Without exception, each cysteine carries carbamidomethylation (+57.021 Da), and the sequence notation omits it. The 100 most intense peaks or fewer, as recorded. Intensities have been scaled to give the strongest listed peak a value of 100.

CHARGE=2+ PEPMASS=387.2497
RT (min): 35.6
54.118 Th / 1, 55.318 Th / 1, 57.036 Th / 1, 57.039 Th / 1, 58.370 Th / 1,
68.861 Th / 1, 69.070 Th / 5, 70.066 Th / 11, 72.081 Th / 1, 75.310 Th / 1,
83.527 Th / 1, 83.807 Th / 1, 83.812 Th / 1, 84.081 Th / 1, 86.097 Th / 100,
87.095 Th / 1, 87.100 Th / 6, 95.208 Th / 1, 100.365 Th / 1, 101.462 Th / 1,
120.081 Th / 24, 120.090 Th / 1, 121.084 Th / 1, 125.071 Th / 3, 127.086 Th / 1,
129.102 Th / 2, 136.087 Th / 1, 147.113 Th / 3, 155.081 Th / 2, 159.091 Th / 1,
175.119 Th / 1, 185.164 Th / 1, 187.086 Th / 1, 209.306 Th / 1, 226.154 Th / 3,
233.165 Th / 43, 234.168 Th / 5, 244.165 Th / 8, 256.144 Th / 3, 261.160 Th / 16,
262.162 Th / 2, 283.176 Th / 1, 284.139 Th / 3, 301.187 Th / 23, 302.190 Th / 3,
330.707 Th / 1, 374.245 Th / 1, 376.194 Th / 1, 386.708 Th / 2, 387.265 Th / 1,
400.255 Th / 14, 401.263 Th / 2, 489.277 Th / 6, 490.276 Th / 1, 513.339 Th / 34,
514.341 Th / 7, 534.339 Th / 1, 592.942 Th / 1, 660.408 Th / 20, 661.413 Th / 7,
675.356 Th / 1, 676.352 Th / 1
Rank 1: IFLVGPK (prob. 65%) / LFIVGPK (prob. 35%)
The I/L forms fit the peaks equally well.
What each peak is (top candidate): {"70.066": "P immonium", "72.081": "V immonium", "84.081": "K-NH3 immonium", "86.097": "L/I immonium", "87.100": "L/I immonium isotope", "120.081": "F immonium", "121.084": "F immonium isotope", "127.086": "int GP-CO", "129.102": "y1-H2O", "147.113": "y1", "155.081": "int GP", "226.154": "y2-H2O", "233.165": "a2", "234.168": "a2 isotope", "244.165": "y2", "261.160": "b2", "262.162": "b2 isotope", "283.176": "y3-H2O", "301.187": "y3", "302.190": "y3 isotope", "330.707": "y6++", "374.245": "b3", "400.255": "y4", "513.339": "y5", "514.341": "y5 isotope", "660.408": "y6", "661.413": "y6 isotope"}

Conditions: The sample analysed here came from Psylliodes chrysocephalus. The sample: material: whole body, adult females (pool of 4). Peptides were produced with trypsin as the protease. Fragment spectra were generated by HCD and measured on Q Exactive.